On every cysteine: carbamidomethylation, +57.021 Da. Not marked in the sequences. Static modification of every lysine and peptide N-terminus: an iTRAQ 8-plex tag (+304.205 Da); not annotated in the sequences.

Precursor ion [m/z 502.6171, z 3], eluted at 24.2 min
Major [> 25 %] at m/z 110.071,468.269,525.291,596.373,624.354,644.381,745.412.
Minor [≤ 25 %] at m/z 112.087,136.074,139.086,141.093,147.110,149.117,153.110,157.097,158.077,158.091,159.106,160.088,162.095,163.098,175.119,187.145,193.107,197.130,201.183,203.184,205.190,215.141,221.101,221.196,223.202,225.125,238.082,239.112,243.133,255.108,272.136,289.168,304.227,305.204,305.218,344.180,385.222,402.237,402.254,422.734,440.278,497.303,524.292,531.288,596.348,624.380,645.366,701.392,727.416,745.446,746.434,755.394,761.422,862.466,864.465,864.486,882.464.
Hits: {"YGVHTLEINR": "high, 99%"}
Mods: only the fixed ones
Formula: C60[13C]7H108N19[15N]O19
Monoisotopic mass: 1504.8305 Da
Precursor mass error: -0.7 ppm
Explained intensity: 65%
Backbone bonds with an ion: 8 of 9
From protein: Myomesin 2 (MYOM2, A0ABI7VVK2)
Protein's organism: Felis catus
Neutral mass: 1504.829 Da
Residues whose order the peaks leave open: I8-N9
Annotated peaks:
m/z 110.071: Imm-H
m/z 525.291: b2
m/z 745.412: y6
m/z 468.269: b1
m/z 624.354: b3
m/z 596.373: a3
m/z 644.381: y5
m/z 175.119: y1
m/z 531.288: y4
m/z 272.136: y2-NH3
m/z 136.074: Imm-Y
m/z 402.254: y3
m/z 440.278: a1
m/z 344.180: internal TLE
m/z 243.133: internal LE
m/z 239.112: internal HT
m/z 882.464: y7
m/z 158.091: y1-NH3
m/z 157.097: internal GV
m/z 864.465: y7-H2O
m/z 727.416: y6-H2O
m/z 385.222: y3-NH3
m/z 761.422: b4
m/z 422.734: b5-H2O 2+
m/z 497.303: a2
m/z 221.101: internal HT-H2O
m/z 112.087: Imm-R-NH3
m/z 862.466: b5

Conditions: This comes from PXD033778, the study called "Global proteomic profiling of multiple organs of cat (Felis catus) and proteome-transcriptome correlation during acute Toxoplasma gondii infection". The analysed material came from Felis catus. The sample: time: 7 days post-infection. The digesting enzyme was trypsin. Instrument for these spectra: TripleTOF 5600.